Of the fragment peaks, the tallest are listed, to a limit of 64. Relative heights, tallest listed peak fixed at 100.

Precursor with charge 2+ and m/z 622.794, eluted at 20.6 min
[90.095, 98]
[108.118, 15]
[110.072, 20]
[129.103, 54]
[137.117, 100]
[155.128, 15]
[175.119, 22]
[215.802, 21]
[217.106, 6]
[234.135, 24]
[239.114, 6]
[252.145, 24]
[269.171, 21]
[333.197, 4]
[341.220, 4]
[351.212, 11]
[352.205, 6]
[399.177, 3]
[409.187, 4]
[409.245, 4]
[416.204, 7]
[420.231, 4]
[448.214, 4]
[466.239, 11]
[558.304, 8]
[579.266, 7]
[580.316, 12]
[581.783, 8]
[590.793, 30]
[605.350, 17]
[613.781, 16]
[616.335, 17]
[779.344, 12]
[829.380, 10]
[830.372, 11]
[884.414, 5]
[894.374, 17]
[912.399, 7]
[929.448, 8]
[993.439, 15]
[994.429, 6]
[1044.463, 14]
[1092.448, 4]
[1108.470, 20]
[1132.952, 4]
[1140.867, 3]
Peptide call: K[Label:13C(6)15N(2)]DVDEAYM[Oxidation]NK[Label:13C(6)15N(2)]
Confidence: 99%
Close rivals: none in contention
Molecular formula: C39[13C]12H81N9[15N]4O20S | Share of listed intensity explained: 50% | Source protein: Keratin, type II cytoskeletal 8 (Krt8, P11679) | Protein positions: 204-213 | Measured neutral mass: 1243.573 Da | Residues whose order the peaks leave open: E5-A6
Peak assignments:
137.117	y1-18
155.128	y1
234.135	b2-18
252.145	b2
269.171	y2
333.197	b3-18
351.212	b3
352.205	y3-64
399.177	y3-17
416.204	y3
466.239	b4
579.266	y4
590.793	prec-64(2+)
613.781	prec-18(2+)
779.344	y6
829.380	b7
830.372	y7-64
894.374	y7
929.448	y8-64
993.439	y8
1108.470	y9

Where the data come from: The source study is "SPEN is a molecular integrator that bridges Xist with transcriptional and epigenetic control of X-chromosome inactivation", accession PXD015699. The analysed material came from Mus musculus. Conditions of this sample: material: nuclear extract; extract: GFP-trap immunoprecipitate. Digestion protease: trypsin. Instrument = Q Exactive HF-X; fragmentation = HCD.